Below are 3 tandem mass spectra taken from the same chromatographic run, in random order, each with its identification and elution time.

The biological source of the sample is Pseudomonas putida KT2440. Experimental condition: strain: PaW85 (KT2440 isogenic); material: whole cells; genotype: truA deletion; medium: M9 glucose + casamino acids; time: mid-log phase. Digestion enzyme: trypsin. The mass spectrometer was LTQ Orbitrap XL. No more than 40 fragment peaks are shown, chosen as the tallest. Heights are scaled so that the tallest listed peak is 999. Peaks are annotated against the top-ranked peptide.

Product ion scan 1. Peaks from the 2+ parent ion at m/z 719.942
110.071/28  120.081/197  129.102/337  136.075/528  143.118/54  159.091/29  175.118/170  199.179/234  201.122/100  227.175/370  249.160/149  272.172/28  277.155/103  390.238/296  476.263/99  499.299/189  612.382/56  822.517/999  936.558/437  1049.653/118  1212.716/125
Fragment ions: 175.118 y1, 272.172 y2, 499.299 y5, 612.382 y6, 822.517 y8, 936.558 y9, 1049.653 y10, 1212.716 y11, 227.175 b2, 390.238 b3, 199.179 a2, 249.160 int LY-28, 277.155 int LY, 136.075 Imm-Y
Best hit: LLYLNPLLGGLPR
Certainty: almost certain, 99%
Elution time: 223.7 minutes

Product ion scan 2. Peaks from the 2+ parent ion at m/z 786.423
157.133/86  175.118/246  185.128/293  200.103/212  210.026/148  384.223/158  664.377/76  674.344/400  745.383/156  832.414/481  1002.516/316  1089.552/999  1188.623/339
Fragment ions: 175.118 y1, 674.344 y6, 745.383 y7, 832.414 y8, 1002.516 y10, 1089.552 y11, 1188.623 y12, 185.128 b2, 384.223 b4, 157.133 a2, 200.103 int AQ
Best hit: ALAQVSGLSAPSVSER
Certainty: almost certain, 99%
Elution time: 118.8 minutes

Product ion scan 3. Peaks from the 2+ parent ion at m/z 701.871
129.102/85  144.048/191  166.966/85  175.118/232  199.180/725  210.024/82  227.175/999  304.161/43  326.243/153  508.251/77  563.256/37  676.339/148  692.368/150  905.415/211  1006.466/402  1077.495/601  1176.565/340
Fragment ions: 175.118 y1, 563.256 y4, 676.339 y5, 905.415 y7, 1006.466 y8, 1077.495 y9, 1176.565 y10, 227.175 b2, 326.243 b3, 199.180 a2
Best hit: LLVATNDLEMQR
Certainty: almost certain, 98%
Elution time: 132.2 minutes